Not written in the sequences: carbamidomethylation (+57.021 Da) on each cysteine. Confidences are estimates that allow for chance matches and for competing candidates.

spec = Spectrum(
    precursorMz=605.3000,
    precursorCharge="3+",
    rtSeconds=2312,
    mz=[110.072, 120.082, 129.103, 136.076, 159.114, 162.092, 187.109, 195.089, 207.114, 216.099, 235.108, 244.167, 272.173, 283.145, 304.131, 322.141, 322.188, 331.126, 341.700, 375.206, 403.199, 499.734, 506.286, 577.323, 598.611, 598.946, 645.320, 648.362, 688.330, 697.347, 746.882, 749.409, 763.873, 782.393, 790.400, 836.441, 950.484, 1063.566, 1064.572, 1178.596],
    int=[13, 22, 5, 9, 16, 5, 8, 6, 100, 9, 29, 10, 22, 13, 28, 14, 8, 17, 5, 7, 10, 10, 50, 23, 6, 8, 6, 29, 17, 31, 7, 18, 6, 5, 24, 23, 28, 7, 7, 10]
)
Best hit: SFSVSQDLNSTAAPHPR
How sure: 0.90
Calculated mass: 1812.8755 Da
Error: +1.5 ppm
Explained intensity: 83%
From protein: Snurportin-1 (SNUPN, O95149)
Precursor neutral mass: 1812.878 Da
Order not shown by the fragments: S1-F2, S5-Q6, P14-H15, P16-R17
Annotated peaks: immonium H (110.072); immonium F (120.082); internal SV-CO (159.114); internal SV (187.109); a2 (207.114); internal SQ (216.099); b2 (235.108); y2 (272.173); b3-H2O (304.131); b3 (322.141); internal SQD (331.126); y7++ (375.206); b4-H2O (403.199); y4 (506.286); y5 (577.323); y12-NH3++ (645.320); y6 (648.362); y13++ (697.347); y14++ (746.882); y7 (749.409); y15++ (790.400); y8 (836.441); y9 (950.484); y10 (1063.566); y10 isotope (1064.572); y11 (1178.596)

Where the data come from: Species: Homo sapiens. The fragments were produced by HCD.